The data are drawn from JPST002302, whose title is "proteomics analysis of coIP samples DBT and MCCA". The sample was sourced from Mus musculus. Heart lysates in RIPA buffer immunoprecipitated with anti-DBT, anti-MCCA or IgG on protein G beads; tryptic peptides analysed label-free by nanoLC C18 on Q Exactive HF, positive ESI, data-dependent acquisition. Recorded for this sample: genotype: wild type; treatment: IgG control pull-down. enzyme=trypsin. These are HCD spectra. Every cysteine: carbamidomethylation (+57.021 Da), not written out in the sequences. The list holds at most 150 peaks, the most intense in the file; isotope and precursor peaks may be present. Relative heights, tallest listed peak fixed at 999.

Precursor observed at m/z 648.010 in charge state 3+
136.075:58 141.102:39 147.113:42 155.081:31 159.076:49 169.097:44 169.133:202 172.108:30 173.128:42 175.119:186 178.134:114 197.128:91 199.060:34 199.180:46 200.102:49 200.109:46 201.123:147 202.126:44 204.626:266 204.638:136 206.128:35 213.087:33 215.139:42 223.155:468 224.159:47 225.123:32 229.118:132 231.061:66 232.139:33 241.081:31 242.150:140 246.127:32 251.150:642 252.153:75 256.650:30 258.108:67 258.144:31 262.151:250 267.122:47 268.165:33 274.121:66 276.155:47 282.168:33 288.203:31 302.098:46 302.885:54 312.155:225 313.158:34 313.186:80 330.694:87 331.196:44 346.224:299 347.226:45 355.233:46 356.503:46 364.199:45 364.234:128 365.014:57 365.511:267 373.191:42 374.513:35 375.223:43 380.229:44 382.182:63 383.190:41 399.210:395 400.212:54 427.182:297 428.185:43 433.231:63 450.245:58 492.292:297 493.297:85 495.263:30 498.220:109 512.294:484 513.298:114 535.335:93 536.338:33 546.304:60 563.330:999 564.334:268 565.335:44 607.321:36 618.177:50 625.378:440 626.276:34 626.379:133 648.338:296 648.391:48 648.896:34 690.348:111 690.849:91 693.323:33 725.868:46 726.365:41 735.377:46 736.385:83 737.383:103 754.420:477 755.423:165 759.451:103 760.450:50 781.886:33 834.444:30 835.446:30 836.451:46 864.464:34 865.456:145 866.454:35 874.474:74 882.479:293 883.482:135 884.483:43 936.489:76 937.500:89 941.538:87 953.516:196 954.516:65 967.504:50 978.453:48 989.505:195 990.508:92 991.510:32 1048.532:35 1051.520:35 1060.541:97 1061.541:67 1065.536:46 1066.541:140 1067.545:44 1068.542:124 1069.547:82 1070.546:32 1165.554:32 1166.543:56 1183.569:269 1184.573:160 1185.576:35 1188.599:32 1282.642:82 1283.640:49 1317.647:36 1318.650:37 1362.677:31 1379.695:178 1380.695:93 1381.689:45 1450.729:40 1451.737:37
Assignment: HLLQAPVDDAQEILHSR (confident)
Theoretical neutral mass: 1941.0068 Da
Explained intensity: 77%
Bonds covered: 15 of 16
Order taken from the database: H1-L2
Labelled peaks: b5 563.33; b2 251.15; y4 512.29; y6 754.42; a2 223.16; y5 625.38; y3 399.21; b3-H2O 346.22; b4 492.29; internal PVDD 427.18; y7 882.48; y10 1183.57; b5 isotope 564.33; y2 262.15; internal PVD 312.16; internal PV-CO 169.13; y8 953.52; b9 989.51; y1 175.12; y12 1379.70; y6 isotope 755.42; y10 isotope 1184.57; y7-NH3 865.46; internal LQ 242.15; y7 isotope 883.48; y5 isotope 626.38; b3 364.23; y9 1068.54; y4 isotope 513.30; y12^2+ 690.35; internal PVDDA 498.22; b7 759.45; b10 1060.54; a5 535.34; y12 isotope 1380.70; b9 isotope 990.51; internal PV 197.13; y12^2+ isotope 690.85; y8-NH3 isotope 937.50; b6^2+ 330.69; b4 isotope 493.30; y9 isotope 1069.55; y11 1282.64; internal LQA 313.19; y8-NH3 936.49; b2 isotope 252.15; b8 874.47; b10 isotope 1061.54; internal QE 258.11; internal DD 231.06; y8 isotope 954.52; y7-NH3^2+ 433.23; y3-NH3 382.18; b5-NH3 546.30; y10-NH3 1166.54; y3 isotope 400.21; b7 isotope 760.45; y11 isotope 1283.64; internal QA 200.10; a2 isotope 224.16; y13^2+ 725.87; y3^2+ 200.11; internal LLQ 355.23; internal DDA 302.10; y12 2nd isotope 1381.69; b3-H2O isotope 347.23; b7^2+ 380.23; b6^2+ isotope 331.20; b5 2nd isotope 565.34; internal AP 169.10; y7 2nd isotope 884.48; internal PVDD isotope 428.19; y13^2+ isotope 726.37; internal APVD 383.19; y13 1450.73; internal AP-CO 141.10; b12 isotope 1318.65; y13 isotope 1451.74; b12 1317.65; y9-NH3 1051.52; y10 2nd isotope 1185.58; y7-NH3 isotope 866.45; internal PVD isotope 313.16; internal PVDDAQ 626.28; y7-H2O 864.46; internal APV 268.17; b5^2+ 282.17; a5 isotope 536.34; y9 2nd isotope 1070.55; b11 1188.60; y10-H2O 1165.55; b9 2nd isotope 991.51; y4^2+ 256.65; internal QA-CO 172.11